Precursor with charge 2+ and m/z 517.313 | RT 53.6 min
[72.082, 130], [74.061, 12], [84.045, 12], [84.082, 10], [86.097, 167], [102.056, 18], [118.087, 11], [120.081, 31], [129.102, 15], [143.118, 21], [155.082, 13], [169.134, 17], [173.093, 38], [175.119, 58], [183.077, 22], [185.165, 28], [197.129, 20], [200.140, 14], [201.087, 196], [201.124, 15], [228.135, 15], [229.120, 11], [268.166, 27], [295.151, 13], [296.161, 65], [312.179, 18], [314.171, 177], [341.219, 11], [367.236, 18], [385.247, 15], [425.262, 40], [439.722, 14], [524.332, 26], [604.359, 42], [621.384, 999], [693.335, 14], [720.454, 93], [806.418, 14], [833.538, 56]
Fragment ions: y1 at 175.12, y2 at 312.18, y3 at 425.26, y4 at 524.33, y5 at 621.38, y6 at 720.45, y7 at 833.54, b2 at 201.09, b3 at 314.17, y2-NH3 at 295.15, y5-NH3 at 604.36, b2-H2O at 183.08, b3-H2O at 296.16, a1 at 102.06, a2 at 173.09, int VP-CO at 169.13, int VP at 197.13, imm(V) at 72.08, imm(E-H2O) at 84.05, imm(L/I) at 86.10
Candidates: {"EALVPVIHR": "99%"}
Modified residues: none; Elemental formula: C47H80N14O12; Share of listed intensity explained: 88%; Cleavages seen: 7 of 8; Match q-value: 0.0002; From protein: Mitogen-activated protein kinase kinase kinase 11 (MAP3K11, Q16584); Residues: 232-240; Species: Homo sapiens

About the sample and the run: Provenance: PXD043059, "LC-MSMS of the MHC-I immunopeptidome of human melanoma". The sample comes from Homo sapiens. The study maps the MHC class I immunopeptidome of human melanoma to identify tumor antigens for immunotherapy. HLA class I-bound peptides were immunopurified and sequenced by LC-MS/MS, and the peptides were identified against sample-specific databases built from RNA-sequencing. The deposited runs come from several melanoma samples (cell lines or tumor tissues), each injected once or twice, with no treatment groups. Tissue or cell lysis in CHAPS buffer, MHC I immunoprecipitation with W6/32 antibody beads, acid elution, C18 stage-tip peptide isolation; nanoLC-MS/MS on Orbitrap (Q Exactive HF / HF-X), positive mode, data-dependent acquisition. Experimental condition: extract: MHC class I immunoprecipitated peptides. No protease was used to prepare these peptides.